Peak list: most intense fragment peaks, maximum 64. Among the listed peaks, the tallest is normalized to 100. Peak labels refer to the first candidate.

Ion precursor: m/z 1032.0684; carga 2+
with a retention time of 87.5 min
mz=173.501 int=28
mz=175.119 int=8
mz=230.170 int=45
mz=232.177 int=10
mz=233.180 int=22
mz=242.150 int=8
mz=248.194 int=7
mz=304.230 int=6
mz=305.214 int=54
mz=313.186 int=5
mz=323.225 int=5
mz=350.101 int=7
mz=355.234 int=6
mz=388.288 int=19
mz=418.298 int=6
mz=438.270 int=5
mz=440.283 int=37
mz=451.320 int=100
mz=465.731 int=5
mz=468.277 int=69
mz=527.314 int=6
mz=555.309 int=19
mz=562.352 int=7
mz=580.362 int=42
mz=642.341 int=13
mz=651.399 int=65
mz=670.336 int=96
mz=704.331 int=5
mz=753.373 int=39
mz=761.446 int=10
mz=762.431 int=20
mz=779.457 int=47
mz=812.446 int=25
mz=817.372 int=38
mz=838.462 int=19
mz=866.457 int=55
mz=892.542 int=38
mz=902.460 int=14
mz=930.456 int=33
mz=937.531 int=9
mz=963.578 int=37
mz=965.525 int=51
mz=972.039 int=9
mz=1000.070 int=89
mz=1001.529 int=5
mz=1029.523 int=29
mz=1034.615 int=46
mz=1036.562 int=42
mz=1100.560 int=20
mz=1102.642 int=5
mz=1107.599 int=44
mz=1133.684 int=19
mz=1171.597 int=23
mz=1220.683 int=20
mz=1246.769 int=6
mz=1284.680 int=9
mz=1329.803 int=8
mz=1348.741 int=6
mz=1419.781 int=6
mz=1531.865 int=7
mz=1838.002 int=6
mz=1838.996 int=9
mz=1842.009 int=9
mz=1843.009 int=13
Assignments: y1+ = 451.32; b3+ = 670.34; prec-CH4SO++ = 1000.07; b1+ = 468.28; y3+ = 651.40; b5-CH4SO+ = 866.46; tag ion = 305.21; b6-CH4SO+ = 965.53; y4+ = 779.46; y7+ = 1034.62; b8-CH4SO+ = 1107.60; y2+ = 580.36; b7-CH4SO+ = 1036.56; b4-CH4SO+ = 753.37; y5+ = 892.54; b4+ = 817.37; a1+ = 440.28; y6+ = 963.58; b5+ = 930.46; b6+ = 1029.52; b8+ = 1171.60; b7+ = 1100.56; y4-NH3+ = 762.43; b9-CH4SO+ = 1220.68; y8+ = 1133.68; b2+ = 555.31; a5+ = 902.46; a3+ = 642.34; y4-H2O+ = 761.45; b9+ = 1284.68; y10-CH4SO+ = 1329.80; int(IQ) = 242.15; y12-CH4SO+ = 1531.87; int(SDM(+15.99)) = 350.10; y2-H2O+ = 562.35; b10-CH4SO+ = 1348.74; a2+ = 527.31; y9+ = 1246.77; int(IVAA) = 355.23; b11-CH4SO+ = 1419.78; a6+ = 1001.53; int(AIQ) = 313.19
Proposed peptide: (+304.21)-YSDM(+15.99)IVAAIQAEK(+304.21) 99%
PTMs: a TMTpro tag on the N-terminus, oxidation on M4 and a TMTpro tag on K13 | Molecular formula: C79[13C]14H153N17[15N]4O28S | Share of listed intensity explained: 83% | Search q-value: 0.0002 | Protein: Histone H1.0 (H1-0, P43278) | Position in protein: 28-40 | Measured neutral mass: 2062.122 Da | Order not fixed by the main ion series: none

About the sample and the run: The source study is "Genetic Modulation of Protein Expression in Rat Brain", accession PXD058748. Sample species: Rattus norvegicus. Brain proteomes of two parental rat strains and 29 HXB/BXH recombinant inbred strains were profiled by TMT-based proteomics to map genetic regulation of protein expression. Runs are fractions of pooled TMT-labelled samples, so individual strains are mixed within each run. Recorded for this sample: material: whole brain. Proteolysis was carried out with trypsin. MS2 spectra: HCD, acquired on Orbitrap Fusion.